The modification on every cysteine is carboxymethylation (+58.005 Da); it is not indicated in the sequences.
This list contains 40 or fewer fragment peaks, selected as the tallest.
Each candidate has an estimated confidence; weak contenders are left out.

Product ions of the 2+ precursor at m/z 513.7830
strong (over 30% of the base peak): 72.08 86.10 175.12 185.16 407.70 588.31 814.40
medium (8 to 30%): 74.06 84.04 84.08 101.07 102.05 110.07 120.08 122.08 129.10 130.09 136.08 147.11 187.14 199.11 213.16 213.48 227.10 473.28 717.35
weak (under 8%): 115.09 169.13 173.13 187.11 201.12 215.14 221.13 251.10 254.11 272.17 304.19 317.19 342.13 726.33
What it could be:
* VIPEDGVAAR: confident
Calculated monoisotopic mass: 1025.5506 Da | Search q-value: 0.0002 | Protein match: 2-oxoglutarate dehydrogenase-like, mitochondrial (OGDHL, U3FC39) | Position in protein: 870-879 | Neutral mass: 1025.551 Da
Explained peaks: 175.12 = y1, 317.19 = y3, 473.28 = y5, 588.31 = y6, 717.35 = y7, 814.40 = y8, 407.70 = y8^2, 213.16 = b2, 185.16 = a2, 199.11 = int PE-CO, 227.10 = int PE, 342.13 = int PED, 72.08 = immonium V, 84.04 = immonium E-H2O, 86.10 = immonium L/I, 102.05 = immonium E

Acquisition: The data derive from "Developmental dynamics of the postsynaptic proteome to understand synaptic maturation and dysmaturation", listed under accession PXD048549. The study's record names Callithrix jacchus and Mus musculus. Sample details: health: normal; time: adult; extract: postsynaptic density fraction. Proteolytic enzyme: trypsin. These are HCD spectra acquired on Q Exactive HF-X.